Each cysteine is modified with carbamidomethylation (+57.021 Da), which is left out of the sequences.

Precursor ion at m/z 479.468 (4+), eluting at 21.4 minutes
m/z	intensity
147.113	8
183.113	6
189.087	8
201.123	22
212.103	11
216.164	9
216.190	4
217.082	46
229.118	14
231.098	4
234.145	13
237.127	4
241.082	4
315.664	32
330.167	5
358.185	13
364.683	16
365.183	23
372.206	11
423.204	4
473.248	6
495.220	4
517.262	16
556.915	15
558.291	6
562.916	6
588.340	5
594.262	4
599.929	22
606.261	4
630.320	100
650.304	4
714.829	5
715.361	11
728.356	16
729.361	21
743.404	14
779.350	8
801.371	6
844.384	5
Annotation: 147.113 y1 +K, 650.304 y10²⁺, 714.829 y11²⁺ +E, 779.350 y12²⁺ +E, 562.916 y13³⁺ +E, 229.118 b2 +VE, 201.123 a2, 330.167 a3
Candidates:
1. VEEEEERCQ[+0.9840]HLQAEK (75%)
2. VEEEEERCQHLQ[+0.9840]AEK (10%)
Too few site-determining ions to place the modification firmly.
Protein match: Myosin-9 (MYH9, F1MQ37) | Protein positions: 924-938 | Precursor neutral mass: 1913.843 Da

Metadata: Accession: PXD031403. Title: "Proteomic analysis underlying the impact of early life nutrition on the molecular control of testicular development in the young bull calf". The material is from Bos taurus. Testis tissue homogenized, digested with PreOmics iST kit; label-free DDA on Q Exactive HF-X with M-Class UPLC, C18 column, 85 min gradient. Sample details: material: testes parenchyma. Cleavage enzyme: trypsin. Fragmentation type: HCD.